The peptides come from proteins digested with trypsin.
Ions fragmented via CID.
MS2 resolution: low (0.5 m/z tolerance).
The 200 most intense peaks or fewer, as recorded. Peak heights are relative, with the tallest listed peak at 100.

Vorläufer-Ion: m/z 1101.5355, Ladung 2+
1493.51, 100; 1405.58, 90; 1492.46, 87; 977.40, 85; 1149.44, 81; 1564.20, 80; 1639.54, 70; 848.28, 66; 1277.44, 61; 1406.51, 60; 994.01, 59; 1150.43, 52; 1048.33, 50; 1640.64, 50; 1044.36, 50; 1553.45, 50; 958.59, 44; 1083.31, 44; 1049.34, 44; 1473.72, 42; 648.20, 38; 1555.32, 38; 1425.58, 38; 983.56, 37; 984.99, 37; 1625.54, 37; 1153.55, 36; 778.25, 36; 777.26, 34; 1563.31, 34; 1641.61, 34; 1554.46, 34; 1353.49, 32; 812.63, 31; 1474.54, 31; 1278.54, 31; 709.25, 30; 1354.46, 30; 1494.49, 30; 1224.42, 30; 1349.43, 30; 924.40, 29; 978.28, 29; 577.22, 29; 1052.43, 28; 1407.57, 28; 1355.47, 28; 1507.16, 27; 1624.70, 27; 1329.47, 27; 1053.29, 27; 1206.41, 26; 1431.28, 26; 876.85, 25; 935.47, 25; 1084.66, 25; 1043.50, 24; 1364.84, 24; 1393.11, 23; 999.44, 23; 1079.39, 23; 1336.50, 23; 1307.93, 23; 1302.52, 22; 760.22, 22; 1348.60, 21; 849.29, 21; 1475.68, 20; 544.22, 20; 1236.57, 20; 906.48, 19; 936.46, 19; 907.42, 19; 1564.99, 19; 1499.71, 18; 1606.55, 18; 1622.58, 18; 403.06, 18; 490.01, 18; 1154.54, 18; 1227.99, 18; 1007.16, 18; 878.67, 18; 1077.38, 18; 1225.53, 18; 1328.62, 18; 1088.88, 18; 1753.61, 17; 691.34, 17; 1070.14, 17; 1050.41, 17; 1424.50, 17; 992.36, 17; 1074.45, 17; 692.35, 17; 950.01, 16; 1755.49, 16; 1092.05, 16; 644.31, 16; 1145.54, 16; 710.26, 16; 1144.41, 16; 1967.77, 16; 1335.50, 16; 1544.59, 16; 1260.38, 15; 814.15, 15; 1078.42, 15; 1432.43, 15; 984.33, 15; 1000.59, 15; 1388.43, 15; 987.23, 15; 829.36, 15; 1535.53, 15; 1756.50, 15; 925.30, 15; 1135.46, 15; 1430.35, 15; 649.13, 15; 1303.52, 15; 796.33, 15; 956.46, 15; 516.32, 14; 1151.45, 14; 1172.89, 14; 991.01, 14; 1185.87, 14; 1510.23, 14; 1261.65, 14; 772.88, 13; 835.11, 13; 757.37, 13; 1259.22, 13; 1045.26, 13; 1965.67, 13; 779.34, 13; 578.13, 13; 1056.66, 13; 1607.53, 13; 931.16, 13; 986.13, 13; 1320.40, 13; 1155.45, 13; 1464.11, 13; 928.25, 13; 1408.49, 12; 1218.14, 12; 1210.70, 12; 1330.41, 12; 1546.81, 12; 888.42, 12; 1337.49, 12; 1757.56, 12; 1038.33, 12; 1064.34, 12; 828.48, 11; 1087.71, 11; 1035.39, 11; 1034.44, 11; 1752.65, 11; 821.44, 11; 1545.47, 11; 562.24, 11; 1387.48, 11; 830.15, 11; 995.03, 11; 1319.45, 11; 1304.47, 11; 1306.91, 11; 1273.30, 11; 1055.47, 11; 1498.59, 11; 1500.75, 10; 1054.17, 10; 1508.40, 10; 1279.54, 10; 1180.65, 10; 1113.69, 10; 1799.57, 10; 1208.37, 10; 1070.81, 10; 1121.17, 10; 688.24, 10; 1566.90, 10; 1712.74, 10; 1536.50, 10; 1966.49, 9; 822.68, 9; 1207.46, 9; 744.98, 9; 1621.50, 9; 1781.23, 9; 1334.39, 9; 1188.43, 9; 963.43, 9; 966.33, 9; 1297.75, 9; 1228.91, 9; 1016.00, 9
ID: TLAYLFSGAQTAEAEASSGGAAK picked at isotope +1
Confidence in the match: 90%
Modifications: none
Backbone bonds with an ion: 16 of 22
Order taken from the database: T1-L2, G19-K23
Assignments: 403.06 y(5) | 577.22 y(7) +SS | 648.20 y(8) +A | 777.26 y(9) +E | 848.28 y(10) +A | 977.40 y(11) +E | 1048.33 y(12) +A | 1149.44 y(13) +T | 1277.44 y(14) +Q | 1348.60 y(15) +A | 1405.58 y(16) +G | 1492.46 y(17) +S | 1639.54 y(18) +F | 1752.65 y(19) +L | 958.59 y(20)++ +Y | 994.01 y(21)++ +A | 562.24 b(5) | 709.25 b(6) +F | 796.33 b(7) +S | 924.40 b(9) +GA | 1052.43 b(10) +Q | 1153.55 b(11) +T | 1224.42 b(12) +A | 1353.49 b(13) +E | 1424.50 b(14) +A | 1624.70 b(16) +EA | 760.22 y(9)-NH3 | 1387.48 y(16)-H2O | 1622.58 y(18)-NH3 | 544.22 b(5)-H2O | 691.34 b(6)-H2O | 778.25 b(7)-H2O | 1034.44 b(10)-H2O | 1035.39 b(10)-NH3 | 1135.46 b(11)-H2O | 1335.50 b(13)-H2O | 1336.50 b(13)-NH3 | 1092.05 parent-H2O++ | 578.13 y(7) isotope | 649.13 y(8) isotope | 710.26 b(6) isotope | 779.34 b(7)-H2O isotope | 849.29 y(10) isotope | 925.30 b(9) isotope | 978.28 y(11) isotope | 1150.43 y(13) isotope | 1154.54 b(11) isotope | 1225.53 b(12) isotope | 1278.54 y(14) isotope | 1337.49 b(13)-NH3 isotope | 1354.46 b(13) isotope | 1406.51 y(16) isotope | 1493.51 y(17) isotope | 1640.64 y(18) isotope